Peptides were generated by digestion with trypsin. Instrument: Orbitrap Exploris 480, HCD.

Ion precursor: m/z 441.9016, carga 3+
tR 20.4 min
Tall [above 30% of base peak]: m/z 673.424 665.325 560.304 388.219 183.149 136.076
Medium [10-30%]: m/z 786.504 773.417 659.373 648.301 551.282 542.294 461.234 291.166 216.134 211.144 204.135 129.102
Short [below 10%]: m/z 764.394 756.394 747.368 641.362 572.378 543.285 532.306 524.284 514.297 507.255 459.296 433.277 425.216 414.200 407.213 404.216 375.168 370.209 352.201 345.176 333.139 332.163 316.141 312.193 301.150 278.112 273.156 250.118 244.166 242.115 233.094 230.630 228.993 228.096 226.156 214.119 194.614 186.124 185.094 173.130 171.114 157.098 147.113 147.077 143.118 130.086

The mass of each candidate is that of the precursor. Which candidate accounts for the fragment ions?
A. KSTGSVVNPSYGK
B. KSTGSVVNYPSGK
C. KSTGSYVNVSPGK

Candidate B, KSTGSVVNYPSGK.

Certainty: confident, 99%
What each peak is: 147.113: y(1) +K, 204.135: y(2) +G, 291.166: y(3) +S, 388.219: y(4) +P, 194.614: y(4)^2, 551.282: y(5) +Y, 665.325: y(6) +N, 764.394: y(7) +V, 216.134: b(2) +KS, 461.234: b(5) +TGS, 560.304: b(6) +V, 659.373: b(7) +V, 773.417: b(8) +N, 129.102: y(1)-H2O, 130.086: y(1)-NH3, 186.124: y(2)-H2O, 273.156: y(3)-H2O, 370.209: y(4)-H2O, 648.301: y(6)-NH3, 747.368: y(7)-NH3, 542.294: b(6)-H2O, 641.362: b(7)-H2O, 756.394: b(8)-NH3, 532.306: a(6), 157.098: PS-CO internal, 185.094: PS internal, 214.119: VN internal, 242.115: PSG internal, 250.118: NY-CO internal, 278.112: NY internal, 333.139: STGS internal, 345.176: TGSV internal, 375.168: NYP internal, 136.076: immonium Y